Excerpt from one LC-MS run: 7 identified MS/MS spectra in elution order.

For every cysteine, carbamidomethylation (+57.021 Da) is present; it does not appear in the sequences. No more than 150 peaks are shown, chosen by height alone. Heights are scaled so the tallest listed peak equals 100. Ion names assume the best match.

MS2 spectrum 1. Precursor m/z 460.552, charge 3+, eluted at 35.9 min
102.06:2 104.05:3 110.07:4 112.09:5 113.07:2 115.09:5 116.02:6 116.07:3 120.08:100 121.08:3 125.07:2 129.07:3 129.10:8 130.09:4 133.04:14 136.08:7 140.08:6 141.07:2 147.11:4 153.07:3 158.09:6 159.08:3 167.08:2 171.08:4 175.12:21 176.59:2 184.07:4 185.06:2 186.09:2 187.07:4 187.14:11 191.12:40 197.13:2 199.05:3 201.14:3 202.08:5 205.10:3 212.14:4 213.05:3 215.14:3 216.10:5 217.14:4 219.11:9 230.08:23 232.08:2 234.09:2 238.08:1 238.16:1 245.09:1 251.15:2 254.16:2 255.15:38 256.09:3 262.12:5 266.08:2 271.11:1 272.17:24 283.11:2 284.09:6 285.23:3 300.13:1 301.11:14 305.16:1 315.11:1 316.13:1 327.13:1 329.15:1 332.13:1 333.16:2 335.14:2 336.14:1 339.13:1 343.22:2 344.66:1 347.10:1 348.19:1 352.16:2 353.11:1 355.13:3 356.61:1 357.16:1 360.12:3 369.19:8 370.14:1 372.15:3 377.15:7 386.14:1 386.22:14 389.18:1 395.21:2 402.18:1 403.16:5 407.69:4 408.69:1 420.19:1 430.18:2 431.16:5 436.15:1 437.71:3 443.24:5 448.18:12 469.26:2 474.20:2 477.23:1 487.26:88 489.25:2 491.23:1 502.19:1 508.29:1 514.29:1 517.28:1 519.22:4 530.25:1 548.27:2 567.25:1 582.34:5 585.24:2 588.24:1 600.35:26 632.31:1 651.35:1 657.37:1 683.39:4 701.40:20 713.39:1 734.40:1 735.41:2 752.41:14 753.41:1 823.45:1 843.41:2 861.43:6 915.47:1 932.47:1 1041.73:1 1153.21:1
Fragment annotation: 175.12: y1+ +R, 272.17: y2+ +P, 386.22: y3+ +N, 487.26: y4+ +T, 600.35: y5+ +L, 701.40: y6+ +T, 861.43: y7+ +C, 932.47: y8+ +A, 219.11: b2+ +AF, 333.16: b3+ +N, 448.18: b4+ +D, 519.22: b5+ +A, 158.09: y1-NH3+, 254.16: y2-H2O+, 255.15: y2-NH3+, 369.19: y3-NH3+, 469.26: y4-H2O+, 582.34: y5-H2O+, 683.39: y6-H2O+, 843.41: y7-H2O+, 316.13: b3-NH3+, 431.16: b4-NH3+, 502.19: b5-NH3+, 191.12: a2+, 305.16: a3+, 491.23: a5+, 159.08: int. DA-CO, 187.07: int. DA, 187.14: int. TL-CO, 197.13: int. TL-H2O, 202.08: int. ND-CO, 215.14: int. TL, 216.10: int. TN, 230.08: int. ND, 232.08: int. AC, 262.12: int. FN, 301.11: int. NDA, 347.10: int. DAC, 377.15: int. FND, 112.09: R-NH3 immonium, 120.08: F immonium, 133.04: C(cam) immonium, 121.08: F immonium M+1
Candidate: AFNDACTLTNPR, probability 99%
Monoisotopic mass: 1378.6299 Da; Intensity explained: 73%; Bonds covered: 10 of 11; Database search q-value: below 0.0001; Residues the ladder does not order: A1-F2
Probably mixed in: GQNLLGYR/2 at m/z 460.75, with 186.09: b2+, 300.13: b3+, 395.21: y3+, 508.29: y4+, 735.41: y6+

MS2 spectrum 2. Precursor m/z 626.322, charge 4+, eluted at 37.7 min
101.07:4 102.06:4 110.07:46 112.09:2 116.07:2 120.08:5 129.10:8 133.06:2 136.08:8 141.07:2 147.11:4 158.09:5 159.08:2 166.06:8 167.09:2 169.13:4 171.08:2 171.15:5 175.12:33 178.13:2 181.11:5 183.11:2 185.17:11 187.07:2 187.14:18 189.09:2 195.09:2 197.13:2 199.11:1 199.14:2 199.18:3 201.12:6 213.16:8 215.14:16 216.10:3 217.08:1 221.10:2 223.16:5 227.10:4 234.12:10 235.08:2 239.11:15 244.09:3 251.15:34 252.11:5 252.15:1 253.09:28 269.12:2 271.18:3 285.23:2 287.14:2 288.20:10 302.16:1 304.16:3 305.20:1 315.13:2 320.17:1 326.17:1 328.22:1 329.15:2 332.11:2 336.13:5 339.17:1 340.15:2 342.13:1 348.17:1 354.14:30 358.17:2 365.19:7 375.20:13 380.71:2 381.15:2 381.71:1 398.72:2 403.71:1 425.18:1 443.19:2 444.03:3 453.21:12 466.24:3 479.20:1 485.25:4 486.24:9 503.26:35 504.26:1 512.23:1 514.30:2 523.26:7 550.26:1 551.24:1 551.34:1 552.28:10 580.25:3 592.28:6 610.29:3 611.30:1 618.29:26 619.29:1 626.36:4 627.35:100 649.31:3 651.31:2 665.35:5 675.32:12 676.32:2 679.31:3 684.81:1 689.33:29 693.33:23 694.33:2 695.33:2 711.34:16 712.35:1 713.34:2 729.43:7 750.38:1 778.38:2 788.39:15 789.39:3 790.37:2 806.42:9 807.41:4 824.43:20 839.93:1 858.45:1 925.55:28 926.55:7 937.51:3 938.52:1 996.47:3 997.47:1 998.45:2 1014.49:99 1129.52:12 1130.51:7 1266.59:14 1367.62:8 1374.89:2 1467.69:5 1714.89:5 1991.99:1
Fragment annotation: 175.12: y1+ +R, 304.16: y2+ +E, 375.20: y3+ +A, 503.26: y4+ +Q, 618.29: y5+ +D, 689.33: y6+ +A, 788.39: y7+ +V, 1014.49: y9+ +PE, 1129.52: y10+ +D, 1367.62: y12+ +TH, 839.93: y15++ +IVV, 251.15: b2+ +LH, 365.19: b3+ +N, 466.24: b4+ +T, 523.26: b5+ +G, 610.29: b6+ +S, 711.34: b7+ +T, 824.43: b8+ +I, 937.51: b9+ +I, 1714.89: b16+, 158.09: y1-NH3+, 287.14: y2-NH3+, 358.17: y3-NH3+, 485.25: y4-H2O+, 486.24: y4-NH3+, 348.17: b3-NH3+, 592.28: b6-H2O+, 693.33: b7-H2O+, 806.42: b8-H2O+, 807.41: b8-NH3+, 403.71: b8-H2O++, 223.16: a2+, 141.07: int. TG-H2O, 159.08: int. TG, 171.08: int. ST-H2O, 171.15: int. VV-CO, 183.11: int. VT-H2O, 185.17: int. IV-CO, 187.07: int. AD, 187.14: int. TI-CO, 189.09: int. ST, 197.13: int. TI-H2O, 199.11: int. PE-CO, 199.14: int. VV, 201.12: int. VT, 213.16: int. IV, 215.14: int. TI, 216.10: int. NT, 221.10: int. TH-H2O, 227.10: int. PE, 239.11: int. TH, 244.09: int. DQ, 252.11: int. HN, 253.09: int. HD, 315.13: int. ADQ, 326.17: int. PEV, 328.22: int. TII, 329.15: int. QAE, 336.13: int. THD-H2O, 342.13: int. DPE, 354.14: int. THD, 453.21: int. VTHD, 512.23: int. PEVAD, 101.07: Q immonium, 102.06: E immonium, 110.07: H immonium, 112.09: R-NH3 immonium, 252.15: b2+ M+1, 504.26: y4+ M+1, 611.30: b6+ M+1, 619.29: y5+ M+1, 694.33: b7-H2O+ M+1, 712.35: b7+ M+1, 789.39: y7+ M+1, 938.52: b9+ M+1
Candidate: LHNTGSTIIVVTHDPEVADQAER, probability 99%
Monoisotopic mass: 2501.2510 Da; Intensity explained: 67%; Bonds covered: 18 of 22; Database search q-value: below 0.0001; Residues the ladder does not order: L1-H2, T12-H13, P15-E16

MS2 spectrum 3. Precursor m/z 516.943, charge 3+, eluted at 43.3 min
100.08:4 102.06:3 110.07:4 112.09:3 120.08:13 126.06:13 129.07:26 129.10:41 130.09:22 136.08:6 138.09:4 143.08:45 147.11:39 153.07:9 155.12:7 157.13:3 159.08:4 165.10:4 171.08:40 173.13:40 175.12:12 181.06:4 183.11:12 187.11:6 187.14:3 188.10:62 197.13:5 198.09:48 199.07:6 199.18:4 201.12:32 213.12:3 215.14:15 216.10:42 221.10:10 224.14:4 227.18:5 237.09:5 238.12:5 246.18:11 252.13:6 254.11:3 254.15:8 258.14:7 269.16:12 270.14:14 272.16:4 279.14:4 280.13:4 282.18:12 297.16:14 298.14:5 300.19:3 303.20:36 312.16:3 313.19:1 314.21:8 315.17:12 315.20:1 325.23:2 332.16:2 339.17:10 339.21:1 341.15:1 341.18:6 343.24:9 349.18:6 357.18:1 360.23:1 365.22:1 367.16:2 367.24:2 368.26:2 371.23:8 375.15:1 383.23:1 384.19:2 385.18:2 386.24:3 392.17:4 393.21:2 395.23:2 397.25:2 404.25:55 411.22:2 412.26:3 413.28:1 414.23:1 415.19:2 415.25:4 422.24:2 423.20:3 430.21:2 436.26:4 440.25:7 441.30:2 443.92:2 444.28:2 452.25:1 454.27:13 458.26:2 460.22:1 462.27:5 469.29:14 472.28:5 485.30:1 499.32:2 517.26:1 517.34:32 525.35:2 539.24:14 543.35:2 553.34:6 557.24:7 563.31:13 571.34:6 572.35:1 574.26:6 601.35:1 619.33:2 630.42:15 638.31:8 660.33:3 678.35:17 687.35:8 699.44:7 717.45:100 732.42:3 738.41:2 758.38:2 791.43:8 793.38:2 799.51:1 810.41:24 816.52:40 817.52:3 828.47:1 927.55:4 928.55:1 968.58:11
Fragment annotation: 175.12: y1+ +R, 349.18: y3+ +SS, 462.27: y4+ +I, 563.31: y5+ +T, 678.35: y6+ +D, 791.43: y7+ +I, 258.14: b2+ +KE, 460.22: b4+ +AM, 574.26: b5+ +N, 687.35: b6+ +L, 758.38: b7+ +A, 332.16: y3-NH3+, 660.33: y6-H2O+, 312.16: b3-NH3+, 557.24: b5-NH3+, 102.06: E immonium, 112.09: R-NH3 immonium
Candidate: KEAMNLAIDTISSR, probability 90%
Monoisotopic mass: 1547.7977 Da; Intensity explained: 8%; Bonds covered: 10 of 13; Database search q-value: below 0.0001; Residues the ladder does not order: K1-E2, A3-M4
Probably mixed in: NTVSLLTGVK/2 at m/z 516.31, with 147.11: y1+, 216.10: b2+, 246.18: y2+, 303.20: y3+, 315.17: b3+, 404.25: y4+, 517.34: y5+, 630.42: y6+, 717.45: y7+, 816.52: y8+

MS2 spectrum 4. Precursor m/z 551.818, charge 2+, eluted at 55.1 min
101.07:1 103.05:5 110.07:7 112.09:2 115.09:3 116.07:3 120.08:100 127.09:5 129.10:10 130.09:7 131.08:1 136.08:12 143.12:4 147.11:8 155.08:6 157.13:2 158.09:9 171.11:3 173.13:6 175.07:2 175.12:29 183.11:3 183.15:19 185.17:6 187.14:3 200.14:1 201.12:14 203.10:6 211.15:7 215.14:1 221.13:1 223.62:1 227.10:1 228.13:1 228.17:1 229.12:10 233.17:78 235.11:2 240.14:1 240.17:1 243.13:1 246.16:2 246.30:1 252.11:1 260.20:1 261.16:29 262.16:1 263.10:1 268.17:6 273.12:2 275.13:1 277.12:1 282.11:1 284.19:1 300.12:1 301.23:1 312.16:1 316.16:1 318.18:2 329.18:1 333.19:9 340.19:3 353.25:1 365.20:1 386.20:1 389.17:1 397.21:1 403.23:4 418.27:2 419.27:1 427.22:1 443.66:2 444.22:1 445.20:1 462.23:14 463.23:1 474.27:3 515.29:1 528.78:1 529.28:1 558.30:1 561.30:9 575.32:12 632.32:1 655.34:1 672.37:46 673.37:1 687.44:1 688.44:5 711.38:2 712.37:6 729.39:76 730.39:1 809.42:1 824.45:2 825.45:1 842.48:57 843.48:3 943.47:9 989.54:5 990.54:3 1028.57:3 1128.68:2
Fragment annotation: 175.12: y1+ +R, 246.16: y2+ +A, 333.19: y3+ +S, 462.23: y4+ +E, 575.32: y5+ +L, 672.37: y6+ +P, 729.39: y7+ +G, 365.20: y7++, 842.48: y8+ +L, 989.54: y9+ +F, 261.16: b2+ +LF, 158.09: y1-NH3+, 316.16: y3-NH3+, 444.22: y4-H2O+, 445.20: y4-NH3+, 655.34: y6-NH3+, 711.38: y7-H2O+, 712.37: y7-NH3+, 233.17: a2+, 127.09: int. GP-CO, 143.12: int. LG-CO, 155.08: int. GP, 171.11: int. LG, 183.15: int. PL-CO, 211.15: int. PL, 215.14: int. LE-CO, 243.13: int. LE, 268.17: int. LGP, 318.18: int. FLG, 340.19: int. PLE, 397.21: int. GPLE, 427.22: int. PLES, 112.09: R-NH3 immonium, 120.08: F immonium, 262.16: b2+ M+1, 463.23: y4+ M+1, 673.37: y6+ M+1, 730.39: y7+ M+1, 843.48: y8+ M+1
Candidate: LFLGPLESAR, probability 99%
Monoisotopic mass: 1101.6182 Da; Intensity explained: 75%; Bonds covered: 9 of 9; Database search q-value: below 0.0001; Residues the ladder does not order: none
Probably mixed in: VEVNIHHNIIGLSTLSAIDR/4 at m/z 551.06, with 229.12: b2+, 403.23: y3+, 474.27: y4+, 561.30: y5+, 943.47: b8+

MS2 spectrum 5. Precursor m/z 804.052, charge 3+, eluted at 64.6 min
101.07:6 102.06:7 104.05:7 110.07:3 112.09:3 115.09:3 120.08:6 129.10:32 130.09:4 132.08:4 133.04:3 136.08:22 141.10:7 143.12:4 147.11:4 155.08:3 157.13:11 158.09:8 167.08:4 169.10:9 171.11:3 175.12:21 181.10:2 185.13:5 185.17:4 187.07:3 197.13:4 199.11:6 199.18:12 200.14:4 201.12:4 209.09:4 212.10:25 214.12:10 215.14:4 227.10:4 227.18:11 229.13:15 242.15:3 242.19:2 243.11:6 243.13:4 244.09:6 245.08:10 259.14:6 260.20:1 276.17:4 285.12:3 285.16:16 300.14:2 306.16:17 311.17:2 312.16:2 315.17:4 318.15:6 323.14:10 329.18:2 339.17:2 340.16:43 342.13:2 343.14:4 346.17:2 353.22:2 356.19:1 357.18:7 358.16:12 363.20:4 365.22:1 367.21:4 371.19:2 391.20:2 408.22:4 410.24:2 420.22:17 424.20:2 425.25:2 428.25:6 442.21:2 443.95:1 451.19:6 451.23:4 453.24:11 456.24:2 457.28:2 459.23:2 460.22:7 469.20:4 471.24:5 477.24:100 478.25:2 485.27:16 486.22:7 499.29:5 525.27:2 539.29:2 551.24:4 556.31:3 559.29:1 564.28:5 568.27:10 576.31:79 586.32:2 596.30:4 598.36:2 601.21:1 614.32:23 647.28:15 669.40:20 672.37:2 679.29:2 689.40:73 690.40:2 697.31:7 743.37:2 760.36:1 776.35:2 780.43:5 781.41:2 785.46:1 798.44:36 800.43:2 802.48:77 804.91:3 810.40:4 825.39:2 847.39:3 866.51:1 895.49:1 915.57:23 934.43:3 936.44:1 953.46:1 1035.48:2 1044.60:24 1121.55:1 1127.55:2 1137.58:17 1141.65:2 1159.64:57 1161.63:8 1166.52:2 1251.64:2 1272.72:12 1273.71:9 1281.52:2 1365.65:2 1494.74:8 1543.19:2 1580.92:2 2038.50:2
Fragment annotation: 175.12: y1+ +R, 306.16: y2+ +M, 647.28: y5+ +PED, 760.36: y6+ +L, 847.39: y7+ +S, 424.20: y7++, 934.43: y8+ +S, 1035.48: y9+ +T, 1166.52: y10+ +M, 214.12: b2+ +VN, 285.16: b3+ +A, 158.09: y1-NH3+, 102.06: E immonium, 104.05: M immonium, 112.09: R-NH3 immonium, 136.08: Y immonium
Candidate: VNAIAPGYIETDMTSSLPEDMR, probability 90%
Monoisotopic mass: 2409.1192 Da; Intensity explained: 11%; Bonds covered: 10 of 21; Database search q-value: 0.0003; Residues the ladder does not order: V1-N2, I4-D12, P18-D20
Probably mixed in: ALKDAGLEPNQIDEILLVGGSTR/3 at m/z 803.77, with 185.13: b2+, 276.17: y2+, 363.20: y3+, 420.22: y4+, 428.25: b4+, 477.24: y5+, 499.29: b5+, 556.31: b6+, 576.31: y6+, 669.40: b7+, 689.40: y7+, 798.44: b8+, 802.48: y8+, 895.49: b9+, 915.57: y9+, 1044.60: y10+, 1272.72: y12+, 1494.74: b14+

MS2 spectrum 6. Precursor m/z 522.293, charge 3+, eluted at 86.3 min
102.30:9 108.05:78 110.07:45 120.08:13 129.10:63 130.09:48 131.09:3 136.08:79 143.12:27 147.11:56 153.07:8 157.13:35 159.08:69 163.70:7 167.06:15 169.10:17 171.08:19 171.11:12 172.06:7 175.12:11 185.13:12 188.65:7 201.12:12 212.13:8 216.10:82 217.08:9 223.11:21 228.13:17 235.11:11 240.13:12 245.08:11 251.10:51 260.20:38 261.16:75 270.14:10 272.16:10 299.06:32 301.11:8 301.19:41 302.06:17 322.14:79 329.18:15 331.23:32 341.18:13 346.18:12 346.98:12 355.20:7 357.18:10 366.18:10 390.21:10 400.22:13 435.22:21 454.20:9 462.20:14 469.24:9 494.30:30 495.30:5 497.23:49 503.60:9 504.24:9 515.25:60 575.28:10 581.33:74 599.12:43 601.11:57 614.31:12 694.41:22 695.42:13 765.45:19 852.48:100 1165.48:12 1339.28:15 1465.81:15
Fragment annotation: 147.11: y1+ +K, 260.20: y2+ +L, 331.23: y3+ +A, 494.30: y4+ +Y, 581.33: y5+ +S, 694.41: y6+ +L, 765.45: y7+ +A, 852.48: y8+ +S, 159.08: b2+ +TG, 216.10: b3+ +G, 329.18: b4+ +L, 400.22: b5+ +A, 515.25: b6+ +D, 614.31: b7+ +V, 129.10: y1-H2O+, 130.09: y1-NH3+, 497.23: b6-H2O+, 301.19: a4+, 143.12: int. GL-CO, 157.13: int. LA-CO, 171.11: int. GL, 185.13: int. LA, 201.12: int. LS, 223.11: int. SY-CO, 228.13: int. GGL, 235.11: int. YA, 251.10: int. SY, 272.16: int. SAL, 322.14: int. SYA, 357.18: int. GLAD, 435.22: int. ALSY, 136.08: Y immonium, 131.09: y1-NH3+ M+1, 495.30: y4+ M+1
Candidate: TGGLADVVSALSYALK, probability 99%
Monoisotopic mass: 1563.8508 Da; Intensity explained: 64%; Bonds covered: 14 of 15; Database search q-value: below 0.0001; Residues the ladder does not order: T1-G2

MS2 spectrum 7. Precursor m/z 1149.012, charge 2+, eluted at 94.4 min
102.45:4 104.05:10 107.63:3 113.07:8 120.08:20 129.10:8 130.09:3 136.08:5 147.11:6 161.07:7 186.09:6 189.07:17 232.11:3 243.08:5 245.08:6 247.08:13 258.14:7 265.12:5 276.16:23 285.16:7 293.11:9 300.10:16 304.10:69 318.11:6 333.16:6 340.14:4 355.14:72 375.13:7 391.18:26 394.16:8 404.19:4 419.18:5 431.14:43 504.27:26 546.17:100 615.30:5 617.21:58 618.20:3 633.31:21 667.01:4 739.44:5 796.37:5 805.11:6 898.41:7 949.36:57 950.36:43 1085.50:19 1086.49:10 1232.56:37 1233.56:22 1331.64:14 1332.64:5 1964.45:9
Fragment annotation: 147.11: y1+ +K, 276.16: y2+ +E, 391.18: y3+ +D, 504.27: y4+ +L, 633.31: y5+ +E, 796.37: y6+ +Y, 1085.50: y9+ +STT, 1232.56: y10+ +F, 1331.64: y11+ +V, 129.10: y1-H2O+, 130.09: y1-NH3+, 258.14: y2-H2O+, 615.30: y5-H2O+, 232.11: a2+, 285.16: int. NAV, 304.10: int. GMD, 318.11: int. MDA, 333.16: int. AFN, 375.13: int. GMDA, 394.16: int. TYE, 404.19: int. AFNA, 104.05: M immonium, 120.08: F immonium, 136.08: Y immonium, 1233.56: y10+ M+1, 1332.64: y11+ M+1
Candidate: CVGMDAFNAVFSTTYELDEK, probability 90%
Monoisotopic mass: 2296.0028 Da; Intensity explained: 42%; Bonds covered: 9 of 19; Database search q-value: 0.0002; Residues the ladder does not order: C1-A9, S12-T14

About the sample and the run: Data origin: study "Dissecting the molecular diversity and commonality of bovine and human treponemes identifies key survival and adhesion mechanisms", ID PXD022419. Experimental condition: material: cell pellet. The protease used was trypsin. MS used: Q Exactive.